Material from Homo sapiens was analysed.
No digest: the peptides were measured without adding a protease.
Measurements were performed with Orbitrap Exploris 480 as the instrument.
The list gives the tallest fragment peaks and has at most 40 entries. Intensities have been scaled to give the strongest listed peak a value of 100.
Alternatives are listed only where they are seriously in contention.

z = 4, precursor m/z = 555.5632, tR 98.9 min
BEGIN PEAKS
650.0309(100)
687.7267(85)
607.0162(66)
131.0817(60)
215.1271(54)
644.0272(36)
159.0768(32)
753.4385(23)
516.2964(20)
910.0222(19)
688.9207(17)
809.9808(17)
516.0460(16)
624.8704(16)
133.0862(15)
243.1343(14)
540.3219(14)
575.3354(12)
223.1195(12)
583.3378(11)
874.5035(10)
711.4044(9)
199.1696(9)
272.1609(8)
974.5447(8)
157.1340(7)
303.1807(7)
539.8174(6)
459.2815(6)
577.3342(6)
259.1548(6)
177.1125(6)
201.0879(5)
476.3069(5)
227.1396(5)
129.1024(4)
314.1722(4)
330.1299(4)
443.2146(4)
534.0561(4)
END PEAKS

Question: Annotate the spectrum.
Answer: [(131.0817, "a2"), (159.0768, "b2"), (201.0879, "int EA"), (243.1343, "int IE"), (272.1609, "b3"), (314.1722, "int AIE"), (330.1299, "int EAE"), (443.2146, "int IEAE"), (516.0460, "y18^4+"), (516.2964, "y18^4+ iso1"), (539.8174, "y9^2+"), (540.3219, "y14^3+"), (575.3354, "y10^2+"), (583.3378, "y15^3+"), (607.0162, "y16^3+"), (624.8704, "y11^2+"), (650.0309, "y17^3+"), (687.7267, "y18^3+"), (688.9207, "y12^2+"), (711.4044, "y19^3+"), (753.4385, "y13^2+"), (809.9808, "y14^2+"), (874.5035, "y15^2+"), (910.0222, "y16^2+"), (974.5447, "y17^2+")]

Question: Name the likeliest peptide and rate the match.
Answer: SAIEAELEKVAHQLQALRRG
Estimated confidence: 99%
Alternative assignments: none found